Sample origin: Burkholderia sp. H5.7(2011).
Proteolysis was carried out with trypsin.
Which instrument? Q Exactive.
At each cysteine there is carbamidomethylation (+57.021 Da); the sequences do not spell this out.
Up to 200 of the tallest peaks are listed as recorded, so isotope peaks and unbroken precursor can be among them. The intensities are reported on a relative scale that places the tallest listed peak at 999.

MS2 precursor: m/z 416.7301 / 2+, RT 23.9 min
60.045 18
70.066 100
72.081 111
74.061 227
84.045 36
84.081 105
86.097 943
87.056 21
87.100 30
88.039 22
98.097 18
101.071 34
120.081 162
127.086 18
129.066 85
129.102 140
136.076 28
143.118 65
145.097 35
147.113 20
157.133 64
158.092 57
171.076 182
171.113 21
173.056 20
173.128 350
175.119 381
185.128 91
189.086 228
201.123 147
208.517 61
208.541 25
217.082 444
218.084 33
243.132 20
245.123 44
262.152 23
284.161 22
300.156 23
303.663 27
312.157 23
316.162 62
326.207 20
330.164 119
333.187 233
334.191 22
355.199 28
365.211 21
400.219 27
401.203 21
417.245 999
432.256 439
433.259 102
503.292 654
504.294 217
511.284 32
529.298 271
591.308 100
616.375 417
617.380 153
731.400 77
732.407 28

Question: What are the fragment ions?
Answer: 175.12 = y1+ +R; 262.15 = y2+ +S; 333.19 = y3+ +A; 432.26 = y4+ +V; 503.29 = y5+ +A; 616.38 = y6+ +L; 731.40 = y7+ +D; 217.08 = b2+ +TD; 330.16 = b3+ +L; 401.20 = b4+ +A; 158.09 = y1-NH3+; 245.12 = y2-NH3+; 316.16 = y3-NH3+; 312.16 = b3-H2O+; 74.06 = a1+; 189.09 = a2+; 143.12 = internal AV-CO; 157.13 = internal LA-CO; 171.11 = internal AV; 185.13 = internal LA; 300.16 = internal DLA; 60.05 = imm. S; 72.08 = imm. V; 86.10 = imm. L/I; 88.04 = imm. D; 87.10 = imm. L/I M+1; 218.08 = b2+ M+1; 334.19 = y3+ M+1; 433.26 = y4+ M+1; 504.29 = y5+ M+1; 617.38 = y6+ M+1; 732.41 = y7+ M+1

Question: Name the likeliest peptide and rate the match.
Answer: TDLAVASR
Chance of being right: 99%

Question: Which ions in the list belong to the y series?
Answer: y1, y2, y3, y4, y5, y6 and y7.